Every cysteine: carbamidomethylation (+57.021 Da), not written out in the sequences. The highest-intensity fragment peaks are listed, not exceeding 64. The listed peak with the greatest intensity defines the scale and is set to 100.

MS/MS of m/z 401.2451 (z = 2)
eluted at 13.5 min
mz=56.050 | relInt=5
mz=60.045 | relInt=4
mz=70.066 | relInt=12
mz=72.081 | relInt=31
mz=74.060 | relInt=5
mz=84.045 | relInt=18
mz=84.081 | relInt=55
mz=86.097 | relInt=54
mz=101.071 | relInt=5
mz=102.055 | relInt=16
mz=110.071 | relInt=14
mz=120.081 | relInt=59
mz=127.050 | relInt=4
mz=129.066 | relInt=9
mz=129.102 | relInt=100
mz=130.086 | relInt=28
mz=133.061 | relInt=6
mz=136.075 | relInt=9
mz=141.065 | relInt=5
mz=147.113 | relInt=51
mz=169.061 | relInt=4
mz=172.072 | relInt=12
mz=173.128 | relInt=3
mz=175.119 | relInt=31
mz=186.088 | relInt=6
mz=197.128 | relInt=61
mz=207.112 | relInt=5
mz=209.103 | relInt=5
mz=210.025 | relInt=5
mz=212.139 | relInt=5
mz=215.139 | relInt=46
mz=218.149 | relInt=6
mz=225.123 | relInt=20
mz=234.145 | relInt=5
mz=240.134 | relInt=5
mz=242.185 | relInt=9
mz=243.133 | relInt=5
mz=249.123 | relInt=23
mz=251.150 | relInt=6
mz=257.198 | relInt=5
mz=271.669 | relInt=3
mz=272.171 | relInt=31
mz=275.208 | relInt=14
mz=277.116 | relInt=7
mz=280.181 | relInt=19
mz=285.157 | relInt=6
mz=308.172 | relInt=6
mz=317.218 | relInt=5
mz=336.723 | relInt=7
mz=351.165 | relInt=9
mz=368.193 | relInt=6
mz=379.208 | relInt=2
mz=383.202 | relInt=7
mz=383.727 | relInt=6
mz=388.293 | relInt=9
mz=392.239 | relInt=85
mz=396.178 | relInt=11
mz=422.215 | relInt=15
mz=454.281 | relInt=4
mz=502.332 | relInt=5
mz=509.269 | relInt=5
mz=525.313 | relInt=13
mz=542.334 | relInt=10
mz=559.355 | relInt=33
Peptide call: ELGNLKK - 0.50; else EIGNLKK - 0.50
Observed mass: 800.476 Da
Peak assignments for the first candidate: {"imm. E-H2O": 84.05, "imm. K-NH3": 84.08, "imm. L/I": 86.10, "a1": 102.06, "y1-H2O": 129.10, "y1-NH3": 130.09, "y1": 147.11, "a2": 215.14, "b2-H2O": 225.12, "b2": 243.13, "y2-H2O": 257.20, "y5-NH3++": 271.67, "y2": 275.21, "y5++": 280.18, "internal LGN": 285.16, "y6++": 336.72, "y3": 388.29, "precursor-H2O++": 392.24, "y4": 502.33, "b5-H2O": 509.27, "y5-NH3": 542.33, "y5": 559.36}

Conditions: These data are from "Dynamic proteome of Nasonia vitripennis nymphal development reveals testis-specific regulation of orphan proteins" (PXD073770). The specimen is from Nasonia vitripennis. Cleaved with trypsin. The peptides were measured on Q Exactive HF.